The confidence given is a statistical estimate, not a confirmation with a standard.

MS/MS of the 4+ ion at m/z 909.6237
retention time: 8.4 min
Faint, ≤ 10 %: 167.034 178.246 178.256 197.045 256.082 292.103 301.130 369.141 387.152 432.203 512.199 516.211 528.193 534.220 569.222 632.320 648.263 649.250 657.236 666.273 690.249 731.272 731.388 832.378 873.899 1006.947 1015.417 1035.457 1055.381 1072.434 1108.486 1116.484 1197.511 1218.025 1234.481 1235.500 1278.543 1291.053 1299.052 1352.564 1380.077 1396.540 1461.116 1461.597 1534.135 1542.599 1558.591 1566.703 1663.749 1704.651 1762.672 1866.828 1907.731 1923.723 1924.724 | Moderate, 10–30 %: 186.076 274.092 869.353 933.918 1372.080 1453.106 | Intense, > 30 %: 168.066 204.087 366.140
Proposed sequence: HYTNSSQDVTVPC(+57.02)R carrying about 1972 Da of N-glycan of unsettled composition [probable, 90%]
Precursor neutral mass: 3634.466 Da
Annotation:
168.066 → HexNAc-2H2O
186.076 → HexNAc-H2O
204.087 → HexNAc
301.130 → b2
366.140 → HexHexNAc
432.203 → y3
512.199 → HexHexNAcFuc
528.193 → Hex2HexNAc
632.320 → y5
731.388 → y6
832.378 → Y0(2+)
933.918 → Y1(2+)
1006.947 → Y1+Fuc(2+)
1015.417 → b9-17
1035.457 → Y2(2+)
1108.486 → Y2+Fuc(2+)
1116.484 → Y3(2+)
1197.511 → Y4(2+)
1278.543 → Y5(2+)
1663.749 → Y0
1866.828 → Y1

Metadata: Origin (species): Homo sapiens. Sample details: run type: pooled QC. enzyme=trypsin. These are HCD spectra acquired on Orbitrap Fusion Lumos.